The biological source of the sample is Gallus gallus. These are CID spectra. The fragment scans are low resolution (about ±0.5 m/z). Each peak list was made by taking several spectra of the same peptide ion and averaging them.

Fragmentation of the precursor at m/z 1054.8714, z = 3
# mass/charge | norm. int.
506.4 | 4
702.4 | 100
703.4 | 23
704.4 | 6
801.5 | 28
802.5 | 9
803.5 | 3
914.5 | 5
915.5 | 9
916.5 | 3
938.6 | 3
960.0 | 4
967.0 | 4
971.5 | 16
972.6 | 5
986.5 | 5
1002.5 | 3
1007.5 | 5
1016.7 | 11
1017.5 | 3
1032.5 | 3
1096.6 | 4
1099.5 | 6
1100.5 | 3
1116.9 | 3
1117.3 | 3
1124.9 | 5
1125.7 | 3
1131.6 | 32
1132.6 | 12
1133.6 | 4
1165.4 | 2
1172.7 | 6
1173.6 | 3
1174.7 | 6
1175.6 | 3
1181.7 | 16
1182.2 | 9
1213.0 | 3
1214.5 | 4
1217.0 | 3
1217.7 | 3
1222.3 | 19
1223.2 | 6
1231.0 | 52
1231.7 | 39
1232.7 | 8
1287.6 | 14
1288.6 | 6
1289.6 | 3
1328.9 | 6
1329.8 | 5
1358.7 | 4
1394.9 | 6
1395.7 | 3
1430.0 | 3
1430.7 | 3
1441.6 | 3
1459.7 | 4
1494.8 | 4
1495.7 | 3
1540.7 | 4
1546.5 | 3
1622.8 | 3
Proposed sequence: IMKGEADAVALDGGLVYTAGVC(cam)GLVPVMAER
Probability correct: 0.99
Modifications: carbamidomethylation on C22
Calculated monoisotopic mass: 3161.5923 Da
Bond coverage: 15 of 30
Protein's organism: Gallus gallus
Fragment assignments: y4 at 506.4, y6 at 702.4, y7 at 801.5, y8 at 914.5, y9 at 971.5, y10 at 1131.6, y12 at 1287.6, y13 at 1358.7, y15 at 1622.8, y20++ at 1032.5, b9 at 915.5, b10 at 986.5, b11 at 1099.5, b12 at 1214.5, b16 at 1540.7, b19++ at 938.6, b21++ at 1016.7, b22++ at 1096.6, b24++ at 1181.7, b28++ at 1394.9, b30++ at 1494.8, b25-H2O++ at 1222.3, b25++ or y11 at 1231.0, y6 isotope at 703.4, y7 isotope at 802.5, b9 isotope at 916.5, y9 isotope at 972.6, b11 isotope at 1100.5, y10 isotope at 1132.6, y12 isotope at 1288.6